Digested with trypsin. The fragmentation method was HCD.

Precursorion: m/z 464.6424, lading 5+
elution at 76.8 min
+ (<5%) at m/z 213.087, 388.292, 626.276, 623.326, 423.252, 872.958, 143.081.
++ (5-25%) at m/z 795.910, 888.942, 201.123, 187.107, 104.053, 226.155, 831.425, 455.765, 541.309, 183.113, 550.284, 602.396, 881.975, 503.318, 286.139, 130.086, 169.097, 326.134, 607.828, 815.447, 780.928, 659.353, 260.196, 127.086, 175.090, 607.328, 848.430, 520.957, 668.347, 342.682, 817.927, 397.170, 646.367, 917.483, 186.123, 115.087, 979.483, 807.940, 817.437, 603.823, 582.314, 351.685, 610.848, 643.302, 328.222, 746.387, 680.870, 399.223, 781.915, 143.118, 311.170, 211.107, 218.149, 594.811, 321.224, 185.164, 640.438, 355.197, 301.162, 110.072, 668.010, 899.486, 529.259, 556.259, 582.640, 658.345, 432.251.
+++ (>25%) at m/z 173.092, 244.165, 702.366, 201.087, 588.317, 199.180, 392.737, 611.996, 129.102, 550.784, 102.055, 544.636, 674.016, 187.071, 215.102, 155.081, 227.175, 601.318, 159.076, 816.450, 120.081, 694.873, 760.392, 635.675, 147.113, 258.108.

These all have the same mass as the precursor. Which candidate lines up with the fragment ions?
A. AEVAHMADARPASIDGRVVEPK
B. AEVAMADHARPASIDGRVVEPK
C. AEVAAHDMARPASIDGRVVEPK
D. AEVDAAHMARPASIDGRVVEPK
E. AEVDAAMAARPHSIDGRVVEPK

E - AEVDAAMAARPHSIDGRVVEPK. How many b and y ions does each candidate match? 7 for A, 9 for B, 7 for C, 12 for D and 16 for E.

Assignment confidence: very high, 99%
Annotated peaks:
102.055	immonium E
104.053	immonium M
110.072	immonium H
129.102	y1-H2O
130.086	y1-NH3
147.113	y1
173.092	a2
187.107	y3++
201.087	b2
226.155	y2-H2O
244.165	y2
258.108	int. DAA
286.139	int. VDA
355.197	y3-H2O
392.737	y7++
397.170	b4-H2O
520.957	y14+++
544.636	y15+++
588.317	y16+++
611.996	y17+++
635.675	y18+++
674.016	y19+++
780.928	y14++
807.940	y15-NH3++
816.450	y15++
872.958	y16-H2O++
881.975	y16++
899.486	y8
917.483	y17++